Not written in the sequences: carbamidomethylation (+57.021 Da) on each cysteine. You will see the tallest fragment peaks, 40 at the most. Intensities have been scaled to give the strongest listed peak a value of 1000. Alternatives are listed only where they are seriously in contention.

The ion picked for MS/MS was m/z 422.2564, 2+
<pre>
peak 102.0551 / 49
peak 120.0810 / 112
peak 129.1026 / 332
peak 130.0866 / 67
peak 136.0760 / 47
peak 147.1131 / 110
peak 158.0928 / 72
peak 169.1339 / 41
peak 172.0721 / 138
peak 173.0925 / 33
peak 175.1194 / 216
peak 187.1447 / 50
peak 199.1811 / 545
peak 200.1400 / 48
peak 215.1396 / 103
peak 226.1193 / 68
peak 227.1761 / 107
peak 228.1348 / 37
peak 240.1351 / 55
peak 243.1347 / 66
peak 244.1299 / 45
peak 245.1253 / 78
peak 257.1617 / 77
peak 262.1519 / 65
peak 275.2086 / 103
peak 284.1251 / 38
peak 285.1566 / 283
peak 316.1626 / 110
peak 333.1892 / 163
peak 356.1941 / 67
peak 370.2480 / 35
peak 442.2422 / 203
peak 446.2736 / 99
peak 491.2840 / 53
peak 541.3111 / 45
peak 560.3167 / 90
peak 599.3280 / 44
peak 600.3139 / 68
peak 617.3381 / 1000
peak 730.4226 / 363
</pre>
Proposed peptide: ILGNIASR
Conf.: near certain
Elemental formula: C36H66N12O11 | Calculated mass: 842.4974 Da | Precursor mass error: +1.0 ppm | Matched intensity: 67% | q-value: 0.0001 | Protein match: ATP synthase gamma chain (atpG, D5RBY8) | Protein positions: 52-59 | Measured neutral mass: 842.498 Da
Peak identities:
y1-NH3	158.0928
GN internal	172.0721
y1	175.1194
a2	199.1811
NI-CO internal	200.1400
b2	227.1761
NI internal	228.1348
y2-NH3	245.1253
y2	262.1519
LGN internal	285.1566
y3-NH3	316.1626
y3	333.1892
GNIA internal	356.1941
y4	446.2736
y5	560.3167
y6-H2O	599.3280
y6-NH3	600.3139
y6	617.3381
y7	730.4226

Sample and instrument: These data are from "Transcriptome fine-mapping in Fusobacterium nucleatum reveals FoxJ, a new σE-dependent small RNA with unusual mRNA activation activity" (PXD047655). Species of origin: Fusobacterium nucleatum subsp. nucleatum ATCC 23726. Sample details: strain: ATCC 23726; material: cells; genome: NZ_CP028109.1. Digest: trypsin. Peptides were fragmented with HCD and the spectra were recorded on Orbitrap Fusion.